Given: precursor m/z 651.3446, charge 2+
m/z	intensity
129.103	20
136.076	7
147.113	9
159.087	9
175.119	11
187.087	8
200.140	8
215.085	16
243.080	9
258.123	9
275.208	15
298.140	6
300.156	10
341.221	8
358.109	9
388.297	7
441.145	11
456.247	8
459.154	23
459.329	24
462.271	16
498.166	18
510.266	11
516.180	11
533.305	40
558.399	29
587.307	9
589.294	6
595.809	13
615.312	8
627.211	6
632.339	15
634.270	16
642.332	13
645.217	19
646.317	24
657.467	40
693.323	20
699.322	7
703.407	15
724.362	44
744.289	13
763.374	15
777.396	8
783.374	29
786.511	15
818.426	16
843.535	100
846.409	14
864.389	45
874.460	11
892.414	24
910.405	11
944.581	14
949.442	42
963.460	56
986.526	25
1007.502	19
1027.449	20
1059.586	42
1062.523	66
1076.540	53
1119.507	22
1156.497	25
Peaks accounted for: 147.113 y1, 275.208 y2, 388.297 y3, 459.329 y4, 558.399 y5, 657.467 y6, 786.511 y7, 843.535 y8, 944.581 y9, 243.080 b2, 358.109 b3, 459.154 b4, 516.180 b5, 645.217 b6, 744.289 b7, 129.103 y1-H2O, 441.145 b4-H2O, 498.166 b5-H2O, 627.211 b6-H2O, 215.085 a2, 642.332 parent-H2O^2+
Best hit: C(+39.99)VDTGEVVAIKK
Est. probability: 75%
Also possible: none
Neutral mass: 1300.675 Da

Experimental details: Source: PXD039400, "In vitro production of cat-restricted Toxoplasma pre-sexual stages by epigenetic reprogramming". Species listed for the study: Homo sapiens and Toxoplasma gondii RH. Sample details: strain: RH AP2XII-1 mAID / AP2XI-2 mAID; material: infected human foreskin fibroblast cells; genotype: AP2XII-1 and AP2XI-2 conditional double knockdown (auxin-inducible degron); treatment: indole-3-acetic acid (AP2 depletion); time: 48 h; medium: DMEM with 10% fetal bovine serum. Proteins were cut into peptides with trypsin. Instrument used: Q Exactive HF.